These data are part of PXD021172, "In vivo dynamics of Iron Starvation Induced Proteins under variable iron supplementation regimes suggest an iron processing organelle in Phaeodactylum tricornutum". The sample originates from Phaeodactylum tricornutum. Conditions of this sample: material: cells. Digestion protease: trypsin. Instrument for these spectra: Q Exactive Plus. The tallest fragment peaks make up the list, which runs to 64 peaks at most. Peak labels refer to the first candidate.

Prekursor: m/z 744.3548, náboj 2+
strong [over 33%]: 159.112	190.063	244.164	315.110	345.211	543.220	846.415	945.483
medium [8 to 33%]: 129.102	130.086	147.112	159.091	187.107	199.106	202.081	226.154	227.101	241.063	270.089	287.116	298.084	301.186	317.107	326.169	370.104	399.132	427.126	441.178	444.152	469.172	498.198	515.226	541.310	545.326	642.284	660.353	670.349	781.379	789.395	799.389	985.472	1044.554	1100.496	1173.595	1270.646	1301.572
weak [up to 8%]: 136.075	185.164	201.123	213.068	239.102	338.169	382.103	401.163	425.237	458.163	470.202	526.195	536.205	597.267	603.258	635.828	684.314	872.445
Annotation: 129.102 = y1-H2O | 130.086 = y1-NH3 | 147.112 = y1 | 190.063 = a1 | 199.106 = int(TP) | 201.123 = int(SI) | 226.154 = y2-H2O | 227.101 = int(PE) | 244.164 = y2 | 287.116 = a2 | 315.110 = b2 | 326.169 = int(PEV) | 345.211 = y3 | 401.163 = int(VGED) | 425.237 = int(PEVV) | 444.152 = b3 | 515.226 = a4 | 543.220 = b4 | 545.326 = y5 | 635.828 = y12^2 | 642.284 = b5 | 660.353 = y6 | 789.395 = y7 | 846.415 = y8 | 945.483 = y9 | 1044.554 = y10 | 1173.595 = y11 | 1270.646 = y12
Proposed peptide: (+57.02)-C(+57.02)PEVVGEDSITPK
Certainty: 90%
Not ruled out: none in contention
Mods: carbamidomethylation on the N-terminus and carbamidomethylation on C1; Elemental formula: C62H102N16O24S; Bond coverage: 11 of 12; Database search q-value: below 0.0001; Neutral mass: 1486.695 Da; Order taken from the database: S9-I10